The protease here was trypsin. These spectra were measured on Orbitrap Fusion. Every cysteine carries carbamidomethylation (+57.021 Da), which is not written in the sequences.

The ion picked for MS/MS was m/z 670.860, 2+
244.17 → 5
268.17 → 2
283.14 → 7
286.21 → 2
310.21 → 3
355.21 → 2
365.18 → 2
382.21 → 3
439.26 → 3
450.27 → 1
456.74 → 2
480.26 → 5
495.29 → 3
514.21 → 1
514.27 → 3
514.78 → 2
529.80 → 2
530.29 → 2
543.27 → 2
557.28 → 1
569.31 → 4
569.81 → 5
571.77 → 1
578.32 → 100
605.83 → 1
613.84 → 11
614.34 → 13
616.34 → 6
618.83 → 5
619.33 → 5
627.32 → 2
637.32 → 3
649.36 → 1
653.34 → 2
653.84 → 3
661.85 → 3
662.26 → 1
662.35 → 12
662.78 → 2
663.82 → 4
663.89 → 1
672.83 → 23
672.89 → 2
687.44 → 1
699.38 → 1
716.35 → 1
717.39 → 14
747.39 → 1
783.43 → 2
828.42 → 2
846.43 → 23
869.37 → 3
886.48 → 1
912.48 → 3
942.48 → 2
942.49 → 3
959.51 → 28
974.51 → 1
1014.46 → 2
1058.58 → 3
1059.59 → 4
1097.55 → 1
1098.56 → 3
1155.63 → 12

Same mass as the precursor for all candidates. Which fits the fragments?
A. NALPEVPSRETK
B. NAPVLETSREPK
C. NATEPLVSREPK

Answer: B

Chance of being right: 0.99
Ions assigned:
578.32 → y10(2+)
959.51 → y8
846.43 → y7
717.39 → y6
614.34 → y11(2+) isotope
1155.63 → y10
662.35 → prec-NH3(2+)
613.84 → y11(2+)
283.14 → b3
616.34 → y5
244.17 → y2
569.81 → y10-NH3(2+)
480.26 → y8(2+)
569.31 → y10-H2O(2+)
1059.59 → y9 isotope
439.26 → int. PVLE
1058.58 → y9
661.85 → prec-H2O(2+)
310.21 → int. PVL
495.29 → b5
942.49 → y8-NH3
382.21 → b4
529.80 → y9(2+)
365.18 → b4-NH3
268.17 → int. APV
828.42 → y7-H2O
1097.55 → b10
699.38 → y6-H2O